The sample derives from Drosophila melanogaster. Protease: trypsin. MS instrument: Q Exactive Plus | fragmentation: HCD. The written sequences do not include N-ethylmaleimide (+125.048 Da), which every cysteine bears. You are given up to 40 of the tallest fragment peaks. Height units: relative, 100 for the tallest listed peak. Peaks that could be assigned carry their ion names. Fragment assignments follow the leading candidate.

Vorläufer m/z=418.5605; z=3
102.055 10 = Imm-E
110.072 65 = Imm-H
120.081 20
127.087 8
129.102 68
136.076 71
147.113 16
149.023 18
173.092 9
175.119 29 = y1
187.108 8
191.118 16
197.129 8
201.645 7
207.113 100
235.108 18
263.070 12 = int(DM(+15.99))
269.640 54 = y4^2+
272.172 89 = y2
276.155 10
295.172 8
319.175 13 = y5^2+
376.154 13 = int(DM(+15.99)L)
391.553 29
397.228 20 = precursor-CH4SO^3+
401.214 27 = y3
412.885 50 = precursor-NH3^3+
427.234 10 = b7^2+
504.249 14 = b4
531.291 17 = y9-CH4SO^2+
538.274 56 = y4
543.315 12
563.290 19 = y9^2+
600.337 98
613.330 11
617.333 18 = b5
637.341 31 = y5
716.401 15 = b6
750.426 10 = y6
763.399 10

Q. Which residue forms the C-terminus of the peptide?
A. R (arginine).

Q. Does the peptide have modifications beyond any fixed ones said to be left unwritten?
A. Yes. Modification(s): oxidation on M3.

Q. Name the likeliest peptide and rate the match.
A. KDM(+15.99)LIVHEPR
Conf.: near certain, 99%
Other contenders: none